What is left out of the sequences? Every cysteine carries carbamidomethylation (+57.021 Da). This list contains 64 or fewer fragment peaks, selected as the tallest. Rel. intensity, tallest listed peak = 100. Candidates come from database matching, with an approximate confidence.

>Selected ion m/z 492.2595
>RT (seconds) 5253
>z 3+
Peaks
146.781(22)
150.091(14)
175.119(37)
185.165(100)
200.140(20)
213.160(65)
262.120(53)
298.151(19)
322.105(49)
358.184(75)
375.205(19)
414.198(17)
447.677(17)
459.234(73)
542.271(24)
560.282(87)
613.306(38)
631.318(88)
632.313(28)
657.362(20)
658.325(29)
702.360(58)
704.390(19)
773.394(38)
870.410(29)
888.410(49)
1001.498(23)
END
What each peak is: 175.12 -> y1, 358.18 -> y3, 459.23 -> y4, 560.28 -> y5, 631.32 -> y6, 702.36 -> y7, 773.39 -> y8, 888.41 -> y9, 1001.50 -> y10, 213.16 -> b2, 542.27 -> y5-H2O, 613.31 -> y6-H2O, 870.41 -> y9-H2O, 185.17 -> a2, 262.12 -> internal FN, 375.21 -> internal LFN, 414.20 -> internal NLDA
Ranking:
  VLFNLDAAATTS[Dehydrated]NR | 85%
Modifications: dehydration on S12; Formula: C64H103N19O21; Theoretical neutral mass: 1473.7576 Da; Error: -0.6 ppm; Cleavages seen: 10 of 13; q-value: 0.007; Observed mass: 1473.757 Da; Stretches of unproven order: V1-L2, F3-N4, S12-N13

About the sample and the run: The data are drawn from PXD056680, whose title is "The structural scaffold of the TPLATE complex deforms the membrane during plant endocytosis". Species sampled: Arabidopsis thaliana. Enzyme: trypsin.